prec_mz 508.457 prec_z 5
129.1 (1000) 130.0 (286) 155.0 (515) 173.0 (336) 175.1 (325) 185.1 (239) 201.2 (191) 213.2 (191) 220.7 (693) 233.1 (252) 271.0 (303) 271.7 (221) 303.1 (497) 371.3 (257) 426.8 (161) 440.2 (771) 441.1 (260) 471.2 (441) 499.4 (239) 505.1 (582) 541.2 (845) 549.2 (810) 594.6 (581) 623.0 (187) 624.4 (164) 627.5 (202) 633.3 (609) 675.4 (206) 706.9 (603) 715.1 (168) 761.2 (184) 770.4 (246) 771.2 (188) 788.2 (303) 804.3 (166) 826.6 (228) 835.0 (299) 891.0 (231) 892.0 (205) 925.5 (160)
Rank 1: QAEQDGKLEEERLAAESITHGAR
Conf.: firm
Monoisotopic mass: 2537.2470 Da
Matched intensity: 40%
Cleavages seen: 7 of 22
Organism: Xenopus laevis
Order not fixed by the main ion series: A2-E9, E10-E16, S17-I18, G21-A22
Fragment assignments: 175.1 = y1; 220.7 = y4(2+); 271.0 = y5(2+); 303.1 = y3; 371.3 = y7(2+); 440.2 = y4; 441.1 = y4 isotope; 471.2 = y13(3+) or y9(2+); 505.1 = prec-H2O(5+); 541.2 = y5; 770.4 = y14(2+); 804.3 = y22(3+); 835.0 = y15(2+) or b15(2+)

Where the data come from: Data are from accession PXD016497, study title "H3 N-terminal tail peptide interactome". Sample species: Xenopus laevis. Sample details: material: egg extract; extract: biotinylated H3.3 N-terminal tail peptide pull-down, streptavidin beads. For digestion, trypsin was used. Instrument: Orbitrap Fusion; fragmentation: HCD. Expect fragment mass errors of up to 0.5 m/z.